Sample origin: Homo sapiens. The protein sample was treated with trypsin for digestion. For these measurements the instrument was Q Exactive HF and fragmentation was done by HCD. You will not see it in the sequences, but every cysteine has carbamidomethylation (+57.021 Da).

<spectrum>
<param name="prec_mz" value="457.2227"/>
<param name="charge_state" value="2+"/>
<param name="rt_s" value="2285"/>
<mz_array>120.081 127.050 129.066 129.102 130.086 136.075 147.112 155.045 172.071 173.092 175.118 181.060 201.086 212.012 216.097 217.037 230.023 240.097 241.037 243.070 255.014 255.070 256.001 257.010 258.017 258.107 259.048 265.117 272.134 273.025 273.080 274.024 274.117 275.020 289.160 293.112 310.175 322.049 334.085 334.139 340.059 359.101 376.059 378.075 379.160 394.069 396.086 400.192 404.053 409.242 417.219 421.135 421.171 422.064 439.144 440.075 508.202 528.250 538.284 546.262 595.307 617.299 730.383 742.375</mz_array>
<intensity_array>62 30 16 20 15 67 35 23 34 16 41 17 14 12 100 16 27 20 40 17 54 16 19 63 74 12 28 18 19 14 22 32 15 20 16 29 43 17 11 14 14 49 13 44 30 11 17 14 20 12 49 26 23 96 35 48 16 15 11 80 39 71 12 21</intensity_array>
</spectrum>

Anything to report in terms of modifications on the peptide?
No reportable modification.

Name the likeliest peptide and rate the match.
GNFGEVYK (secure)

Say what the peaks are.
120.081 Imm-F
129.102 y1-H2O
130.086 y1-NH3
136.075 Imm-Y
147.112 y1
155.045 b2-NH3
172.071 b2
310.175 y2
409.242 y3
538.284 y4
595.307 y5
742.375 y6

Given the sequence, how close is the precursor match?
Computed m/z 457.2243, giving -3.6 ppm error.

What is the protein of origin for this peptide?
Tyrosine-protein kinase Fer (FER, P16591), residues 572 to 579.

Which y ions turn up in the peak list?
y1, y2, y3, y4, y5 and y6.